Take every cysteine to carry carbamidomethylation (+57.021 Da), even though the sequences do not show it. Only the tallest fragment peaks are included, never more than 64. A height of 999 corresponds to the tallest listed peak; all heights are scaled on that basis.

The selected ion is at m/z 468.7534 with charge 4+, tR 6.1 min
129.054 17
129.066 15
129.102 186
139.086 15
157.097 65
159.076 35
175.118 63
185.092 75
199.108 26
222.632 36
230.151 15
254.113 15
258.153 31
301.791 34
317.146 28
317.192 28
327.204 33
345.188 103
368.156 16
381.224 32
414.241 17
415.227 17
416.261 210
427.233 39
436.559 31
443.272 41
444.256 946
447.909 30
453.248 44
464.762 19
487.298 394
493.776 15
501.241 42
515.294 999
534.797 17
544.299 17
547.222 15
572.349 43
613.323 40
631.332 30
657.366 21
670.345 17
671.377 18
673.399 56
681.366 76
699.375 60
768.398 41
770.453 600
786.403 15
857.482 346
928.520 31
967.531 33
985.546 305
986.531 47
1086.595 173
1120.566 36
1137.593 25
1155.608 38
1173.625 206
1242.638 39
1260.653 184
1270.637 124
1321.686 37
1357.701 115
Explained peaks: y1 +R = 175.118 | y5 = 572.349 | y6 +T = 673.399 | y7 +P = 770.453 | y8 +S = 857.482 | y9 +A = 928.520 | y9++ = 464.762 | y10 +G = 985.546 | y11 +T = 1086.595 | y12 +S = 1173.625 | y13 +S = 1260.653 | y14 +P = 1357.701 | y14+++ = 453.248 | b2 +RT = 258.153 | b3 +S = 345.188 | b4 +V = 444.256 | b4++ = 222.632 | b5 +A = 515.294 | b7 +PS = 699.375 | b8 +S = 786.403 | y10-H2O = 967.531 | y11-H2O++ = 534.797 | y12-H2O = 1155.608 | y13-H2O = 1242.638 | y14-H2O++ = 670.345 | b4-NH3 = 427.233 | b7-H2O = 681.366 | b8-H2O = 768.398 | a3 = 317.192 | a4 = 416.261 | a5 = 487.298 | GA internal = 129.066 | PS-CO internal = 157.097 | TG internal = 159.076 | PS internal = 185.092 | PT internal = 199.108 | TK internal = 230.151 | STGA internal = 317.146 | PTK internal = 327.204
Match: RTSVAPSSTGASPTKPATR
Estimated probability: 99%
Mods: none
Chemical formula: C77H134N26O28
Calculated mass: 1870.9861 Da
Matched intensity: 86%
From protein: Uncharacterized protein (SMACR_03465, A0A8S8ZXP4)
Organism: Sordaria macrospora
Neutral mass: 1870.984 Da

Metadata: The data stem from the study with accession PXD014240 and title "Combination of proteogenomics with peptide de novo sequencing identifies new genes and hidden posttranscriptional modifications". Sample from Sordaria macrospora. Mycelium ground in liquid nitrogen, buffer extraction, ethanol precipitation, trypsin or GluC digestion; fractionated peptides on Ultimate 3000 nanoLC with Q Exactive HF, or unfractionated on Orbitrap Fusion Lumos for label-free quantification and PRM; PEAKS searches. The sample: strain: R19027 (wild type); genotype: wild type; genome: PRJNA391581; material: mycelium; time: 7 days; medium: BMM liquid medium; method: trypsin digestion, pH 8. Proteins were subjected to digestion with trypsin.